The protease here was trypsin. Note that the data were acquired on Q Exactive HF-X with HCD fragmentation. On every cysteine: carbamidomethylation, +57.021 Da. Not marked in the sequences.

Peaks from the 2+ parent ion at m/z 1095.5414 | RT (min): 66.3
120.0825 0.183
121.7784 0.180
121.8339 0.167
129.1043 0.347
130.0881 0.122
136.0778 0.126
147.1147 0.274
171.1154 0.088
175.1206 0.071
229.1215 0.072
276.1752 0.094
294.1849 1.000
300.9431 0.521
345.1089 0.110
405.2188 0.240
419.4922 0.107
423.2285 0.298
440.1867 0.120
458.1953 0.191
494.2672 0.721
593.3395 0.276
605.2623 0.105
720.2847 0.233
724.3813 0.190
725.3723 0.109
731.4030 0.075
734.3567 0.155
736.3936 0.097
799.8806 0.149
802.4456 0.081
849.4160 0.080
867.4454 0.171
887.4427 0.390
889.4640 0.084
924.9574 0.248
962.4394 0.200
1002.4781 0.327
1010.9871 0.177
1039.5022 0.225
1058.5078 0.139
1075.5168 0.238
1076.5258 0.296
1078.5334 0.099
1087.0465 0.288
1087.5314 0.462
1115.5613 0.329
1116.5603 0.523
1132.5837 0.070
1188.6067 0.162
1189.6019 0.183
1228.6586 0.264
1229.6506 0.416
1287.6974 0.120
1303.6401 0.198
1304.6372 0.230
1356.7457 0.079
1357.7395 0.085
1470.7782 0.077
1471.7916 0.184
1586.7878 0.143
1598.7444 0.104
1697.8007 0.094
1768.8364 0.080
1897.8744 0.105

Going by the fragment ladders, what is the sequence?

The precursor, m/z 1095.5414 with charge state 2+, has neutral mass 2189.068 Da.

Here is the y series, read from the C-terminus and starting from water plus a proton (19.018):
y1 147.1147: +128.0969 = K
y2 294.1849: +147.0702 = F
y3 423.2285: +129.0436 = E
y4 494.2672: +71.0387 = A
y5 593.3395: +99.0723 = V
y6 724.3813: +131.0418 = M
y7 887.4427: +163.0614 = Y
y8 1002.4781: +115.0354 = D
y9 1115.5613: +113.0832 = L/I
y10 1228.6586: +113.0973 = L/I
y11 1356.7457: +128.0871 = K
y12 1470.7782: +114.0325 = N
The whole peptide (MH+) lies 719.30 above the last y ion, matching unidentified residues

b fragments, read from the N-terminus, starting with one proton (1.007):
b2 171.1154: +170.1081 = a mass that would fit A + V, or G + L/I
b 458.1953: +287.0799 = unidentified residues
b 605.2623: +147.0670 = F
b 720.2847: +115.0224 = D
b 962.4394: +242.1547 = a mass that would fit K + N
b 1075.5168: +113.0774 = L/I
b 1188.6067: +113.0899 = L/I
b 1303.6401: +115.0334 = D

Putting the steps together: <gap 170.1081><gap 287.0799>FDNKLLDYMVAEFK. This is not a full sequence. L stands for leucine or isoleucine, which have the same mass.

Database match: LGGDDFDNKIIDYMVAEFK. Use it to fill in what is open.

170.1081 Da is LG, whose residues add up to 170.106.
287.0799 Da is GDD, whose residues add up to 287.075.
The peptide's calculated mass is 2189.035 Da.

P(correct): 99%
Fragment assignments:
F immonium	120.0825
y1-H2O	129.1043
y1-NH3	130.0881
Y immonium	136.0778
y1	147.1147
b2	171.1154
internal-ID	229.1215
y2-H2O	276.1752
y2	294.1849
internal-GGDD	345.1089
y3-H2O	405.2188
y3	423.2285
b5-H2O	440.1867
b5	458.1953
y4	494.2672
y5	593.3395
b6	605.2623
b7	720.2847
y6	724.3813
y7	887.4427
b9	962.4394
y8	1002.4781
b10-NH3	1058.5078
b10	1075.5168
b10+i	1076.5258
y9	1115.5613
b11	1188.6067
b11+i	1189.6019
y10	1228.6586
b12	1303.6401
b12+i	1304.6372
y11	1356.7457
y11+i	1357.7395
y12	1470.7782